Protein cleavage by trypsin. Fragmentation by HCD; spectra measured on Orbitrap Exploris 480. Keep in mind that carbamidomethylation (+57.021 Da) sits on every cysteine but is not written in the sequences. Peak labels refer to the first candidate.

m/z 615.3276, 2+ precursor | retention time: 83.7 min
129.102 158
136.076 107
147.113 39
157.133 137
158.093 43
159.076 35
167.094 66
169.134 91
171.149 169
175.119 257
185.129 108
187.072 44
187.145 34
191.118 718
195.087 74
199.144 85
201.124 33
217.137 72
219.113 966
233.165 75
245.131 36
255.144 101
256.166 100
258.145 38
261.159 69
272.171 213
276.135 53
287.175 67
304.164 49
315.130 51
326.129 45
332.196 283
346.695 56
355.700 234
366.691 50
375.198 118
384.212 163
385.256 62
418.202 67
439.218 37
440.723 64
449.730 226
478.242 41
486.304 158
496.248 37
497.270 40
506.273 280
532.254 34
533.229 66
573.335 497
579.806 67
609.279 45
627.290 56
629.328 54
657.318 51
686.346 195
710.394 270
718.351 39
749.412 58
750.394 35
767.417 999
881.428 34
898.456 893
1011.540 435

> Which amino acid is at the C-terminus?
It is arginine (R).

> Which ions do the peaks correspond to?
175.119 y1 +R | 272.171 y2 +P | 385.256 y3 +L | 486.304 y4 +T | 573.335 y5 +S | 287.175 y5++ | 710.394 y6 +H | 355.700 y6++ | 767.417 y7 +G | 384.212 y7++ | 898.456 y8 +M | 449.730 y8++ | 1011.540 y9 +L | 506.273 y9++ | 579.806 y10++ +F | 219.113 b2 +AF | 332.196 b3 +L | 657.318 b6 +MGH | 158.093 y1-NH3 | 255.144 y2-NH3 | 346.695 y6-H2O++ | 749.412 y7-H2O | 750.394 y7-NH3 | 881.428 y8-NH3 | 440.723 y8-H2O++ | 497.270 y9-H2O++ | 191.118 a2 | 167.094 int(GH-CO) | 195.087 int(GH) | 217.137 int(LM-CO) | 233.165 int(FL-CO) | 245.131 int(LM) | 261.159 int(FL) | 326.129 int(MGH)

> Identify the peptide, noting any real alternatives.
AFLMGHSTLPR
Confidence in the match: 0.99
Also possible: n/a

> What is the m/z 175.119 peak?
m/z 175.119 represents y1, namely the last residue (R), charge 1+.

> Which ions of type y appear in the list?
y1, y2, y3, y4, y5, y6, y7, y8, y9 and y10.